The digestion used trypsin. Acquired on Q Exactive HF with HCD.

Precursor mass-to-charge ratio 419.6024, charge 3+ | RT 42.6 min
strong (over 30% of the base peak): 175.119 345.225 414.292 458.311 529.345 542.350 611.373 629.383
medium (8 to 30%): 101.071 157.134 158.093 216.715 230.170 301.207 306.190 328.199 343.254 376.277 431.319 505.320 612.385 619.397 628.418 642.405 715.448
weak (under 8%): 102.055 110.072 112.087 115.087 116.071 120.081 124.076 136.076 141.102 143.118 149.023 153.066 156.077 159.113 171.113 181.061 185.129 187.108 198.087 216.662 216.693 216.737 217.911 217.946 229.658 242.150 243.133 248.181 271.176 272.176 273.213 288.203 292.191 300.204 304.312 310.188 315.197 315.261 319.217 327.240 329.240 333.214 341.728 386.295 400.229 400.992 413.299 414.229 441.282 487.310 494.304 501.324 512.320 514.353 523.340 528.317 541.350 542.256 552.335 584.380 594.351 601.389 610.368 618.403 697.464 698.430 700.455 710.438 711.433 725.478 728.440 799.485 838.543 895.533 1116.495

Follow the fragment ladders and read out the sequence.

From precursor m/z 419.6024 and charge 3+, the neutral mass comes to 1255.785 Da.

y-ion ladder, read starting at the C-terminus, from H2O plus a proton (19.018):
y1 175.119: +156.101 = R
y2 288.203: +113.084 = L/I
y3 345.225: +57.022 = G
y4 458.311: +113.086 = L/I
y5 529.345: +71.034 = A
y6 628.418: +99.073 = V
y7 715.448: +87.030 = S
Difference between MH+ and the last y ion: 541.34 = an unassigned stretch

The b ladder begins at 1.007 (a proton) and is read from the N-terminus:
b1 301.207: +300.200 = A with the terminal +229.16
b2 414.292: +113.085 = L/I
b3 542.350: +128.058 = Q
b4 629.383: +87.033 = S
b6 799.485: +170.102 = maybe A + V, or G + L/I; order not shown

The peptide comes out as (+229.16)-ALQSVALGLR, calculated mass 1255.782 Da. The mass differences alone cannot distinguish L from I.

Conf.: 99%
Marked peaks:
m/z 175.119: y1
m/z 288.203: y2
m/z 345.225: y3
m/z 458.311: y4
m/z 229.658: y4^2
m/z 529.345: y5
m/z 628.418: y6
m/z 715.448: y7
m/z 301.207: b1
m/z 414.292: b2
m/z 542.350: b3
m/z 629.383: b4
m/z 799.485: b6
m/z 158.093: y1-17
m/z 271.176: y2-17
m/z 328.199: y3-17
m/z 441.282: y4-17
m/z 512.320: y5-17
m/z 611.373: b4-18
m/z 710.438: b5-18
m/z 273.213: a1
m/z 386.295: a2
m/z 514.353: a3
m/z 601.389: a4
m/z 143.118: int VA-28
m/z 157.134: int AL-28
m/z 159.113: int SV-28
m/z 171.113: int VA
m/z 185.129: int AL
m/z 187.108: int SV
m/z 242.150: int LQ
m/z 101.071: imm(Q)
m/z 112.087: imm(R-17)
m/z 230.170: whole tag